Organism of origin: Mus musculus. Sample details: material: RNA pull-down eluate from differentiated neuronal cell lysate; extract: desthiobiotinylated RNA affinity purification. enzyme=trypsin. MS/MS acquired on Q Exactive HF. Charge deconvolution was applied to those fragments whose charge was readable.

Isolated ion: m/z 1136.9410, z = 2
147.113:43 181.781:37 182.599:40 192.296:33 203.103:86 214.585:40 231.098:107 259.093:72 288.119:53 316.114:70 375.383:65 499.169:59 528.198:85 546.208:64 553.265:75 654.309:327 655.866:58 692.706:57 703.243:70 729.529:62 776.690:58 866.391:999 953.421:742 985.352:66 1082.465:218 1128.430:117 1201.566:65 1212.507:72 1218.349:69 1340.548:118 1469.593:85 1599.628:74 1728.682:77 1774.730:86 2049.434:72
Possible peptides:
1. TEGEEEEEEEESPDTGGEYK (confidence 0.99)
Modifications: none; Precursor error: +0.5 ppm; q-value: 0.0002; Protein: X-ray repair cross-complementing protein 6 (Xrcc6, P23475); Protein's organism: Mus musculus; Residues whose order the peaks leave open: T1-E2, P13-D14, G16-Y19
Peak assignments: {"147.113": "y1", "203.103": "a2", "231.098": "b2", "259.093": "int. EE", "288.119": "b3", "316.114": "int. EGE", "528.198": "b5-H2O", "546.208": "b5", "553.265": "y5", "654.309": "y6", "866.391": "y8", "953.421": "y9", "1082.465": "y10", "1128.430": "parent-NH3(2+)", "1340.548": "y12", "1469.593": "y13"}